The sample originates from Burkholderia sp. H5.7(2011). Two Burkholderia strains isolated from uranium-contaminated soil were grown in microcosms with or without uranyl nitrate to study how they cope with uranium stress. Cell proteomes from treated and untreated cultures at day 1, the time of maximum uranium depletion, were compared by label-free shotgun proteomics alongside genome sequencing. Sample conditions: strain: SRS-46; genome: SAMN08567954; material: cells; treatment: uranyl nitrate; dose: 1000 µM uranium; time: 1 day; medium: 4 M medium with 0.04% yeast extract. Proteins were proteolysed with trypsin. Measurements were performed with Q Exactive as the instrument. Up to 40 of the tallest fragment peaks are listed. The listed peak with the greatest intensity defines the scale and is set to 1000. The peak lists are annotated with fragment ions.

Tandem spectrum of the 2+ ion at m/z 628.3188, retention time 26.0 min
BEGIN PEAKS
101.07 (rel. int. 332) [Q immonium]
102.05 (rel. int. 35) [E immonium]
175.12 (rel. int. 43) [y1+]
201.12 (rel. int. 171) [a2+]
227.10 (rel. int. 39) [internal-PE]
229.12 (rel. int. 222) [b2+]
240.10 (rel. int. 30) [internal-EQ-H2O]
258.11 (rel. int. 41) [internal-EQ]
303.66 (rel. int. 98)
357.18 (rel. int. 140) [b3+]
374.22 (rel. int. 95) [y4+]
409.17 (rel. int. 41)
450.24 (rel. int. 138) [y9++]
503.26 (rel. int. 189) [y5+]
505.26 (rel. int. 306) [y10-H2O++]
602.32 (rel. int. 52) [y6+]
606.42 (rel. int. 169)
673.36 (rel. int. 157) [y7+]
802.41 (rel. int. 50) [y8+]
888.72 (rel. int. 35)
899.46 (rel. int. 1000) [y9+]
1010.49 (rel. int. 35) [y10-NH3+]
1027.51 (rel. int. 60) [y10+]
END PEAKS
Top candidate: VEQPEAVEAAGR (confidence 0.99)
Molecular formula: C52H86N16O20
Monoisotopic mass: 1254.6204 Da
Mass error: +2.1 ppm
Bonds covered: 8 of 11
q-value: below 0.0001
Protein: Ribonuclease E (rne, A0A1R1J4G4)
Order not shown by the fragments: V1-E2, A9-G11